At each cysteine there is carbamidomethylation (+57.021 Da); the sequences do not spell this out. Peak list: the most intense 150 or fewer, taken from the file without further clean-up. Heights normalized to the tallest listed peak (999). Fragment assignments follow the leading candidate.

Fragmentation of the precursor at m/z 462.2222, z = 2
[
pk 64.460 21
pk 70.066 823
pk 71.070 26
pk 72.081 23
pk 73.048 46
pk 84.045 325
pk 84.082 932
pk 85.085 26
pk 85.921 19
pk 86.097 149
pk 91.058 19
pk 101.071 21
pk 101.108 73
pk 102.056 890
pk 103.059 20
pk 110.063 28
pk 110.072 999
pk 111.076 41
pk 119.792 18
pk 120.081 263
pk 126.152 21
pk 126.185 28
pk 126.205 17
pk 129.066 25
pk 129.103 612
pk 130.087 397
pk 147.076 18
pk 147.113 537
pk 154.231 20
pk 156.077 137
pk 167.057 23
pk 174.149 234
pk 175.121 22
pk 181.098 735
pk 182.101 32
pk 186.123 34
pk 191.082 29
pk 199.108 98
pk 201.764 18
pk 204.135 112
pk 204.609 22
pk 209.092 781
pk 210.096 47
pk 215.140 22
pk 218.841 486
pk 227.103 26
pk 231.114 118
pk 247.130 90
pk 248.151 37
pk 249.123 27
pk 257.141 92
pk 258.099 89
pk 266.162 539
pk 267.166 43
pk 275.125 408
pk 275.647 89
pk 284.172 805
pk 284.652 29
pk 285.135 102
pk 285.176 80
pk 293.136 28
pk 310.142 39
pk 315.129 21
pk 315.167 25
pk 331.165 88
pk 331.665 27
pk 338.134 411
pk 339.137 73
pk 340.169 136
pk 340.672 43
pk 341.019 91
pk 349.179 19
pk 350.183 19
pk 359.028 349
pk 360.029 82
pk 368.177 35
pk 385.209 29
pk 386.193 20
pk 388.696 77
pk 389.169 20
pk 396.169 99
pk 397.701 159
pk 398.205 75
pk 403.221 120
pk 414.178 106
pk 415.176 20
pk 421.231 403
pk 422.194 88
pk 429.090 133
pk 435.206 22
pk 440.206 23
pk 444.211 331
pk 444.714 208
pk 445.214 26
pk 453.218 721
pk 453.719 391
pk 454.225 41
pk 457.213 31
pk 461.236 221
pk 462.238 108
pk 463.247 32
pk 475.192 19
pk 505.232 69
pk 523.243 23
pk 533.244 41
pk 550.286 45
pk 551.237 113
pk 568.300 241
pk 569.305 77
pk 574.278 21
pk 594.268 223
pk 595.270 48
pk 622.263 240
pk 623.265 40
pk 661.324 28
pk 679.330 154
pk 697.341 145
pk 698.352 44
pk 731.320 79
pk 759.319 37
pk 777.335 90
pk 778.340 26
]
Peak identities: 147.11 (y1); 284.17 (y2); 421.23 (y3); 568.30 (y4); 284.65 (y4++); 697.34 (y5); 349.18 (y5++); 397.70 (y6++); 227.10 (b2); 777.34 (b6); 389.17 (b6++); 129.10 (y1-H2O); 130.09 (y1-NH3); 266.16 (y2-H2O); 403.22 (y3-H2O); 550.29 (y4-H2O); 679.33 (y5-H2O); 340.17 (y5-H2O++); 388.70 (y6-H2O++); 209.09 (b2-H2O); 338.13 (b3-H2O); 622.26 (b5-H2O); 759.32 (b6-H2O); 102.06 (a1); 199.11 (a2); 453.22 (precursor-H2O++); 247.13 (int HH-CO); 257.14 (int FH-CO); 275.13 (int HH); 285.14 (int FH); 396.17 (int EFH-H2O); 414.18 (int EFH); 422.19 (int FHH); 551.24 (int EFHH); 70.07 (imm. P); 84.05 (imm. E-H2O); 84.08 (imm. K-NH3); 101.11 (imm. K); 110.07 (imm. H); 120.08 (imm. F); 71.07 (imm. P isotope); 85.09 (imm. K-NH3 isotope); 103.06 (a1 isotope); 111.08 (imm. H isotope); 210.10 (b2-H2O isotope); 267.17 (y2-H2O isotope); 285.18 (y2 isotope); 339.14 (b3-H2O isotope); 340.67 (y5-H2O++ isotope); 398.21 (y6++ isotope); 453.72 (precursor-H2O++ isotope); 454.23 (precursor-H2O++ 2nd isotope); 569.31 (y4 isotope); 623.27 (b5-H2O isotope); 778.34 (b6 isotope)
Best candidate: EPEFHHK
Confidence: confident
Formula: C42H58N12O12; Calculated mass: 922.4297 Da; Explained intensity: 71%; Backbone bonds with an ion: 6 of 6; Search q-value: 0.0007; Protein match: RH73259p (Vajk1, Q9V3G8); Order not fixed by the main ion series: none

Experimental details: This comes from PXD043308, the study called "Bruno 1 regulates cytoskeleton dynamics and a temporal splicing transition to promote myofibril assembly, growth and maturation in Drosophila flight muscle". Biological source: Drosophila melanogaster. Experimental condition: material: flight muscle. The digesting enzyme was trypsin. Instrument: Q Exactive HF (fragmentation by HCD).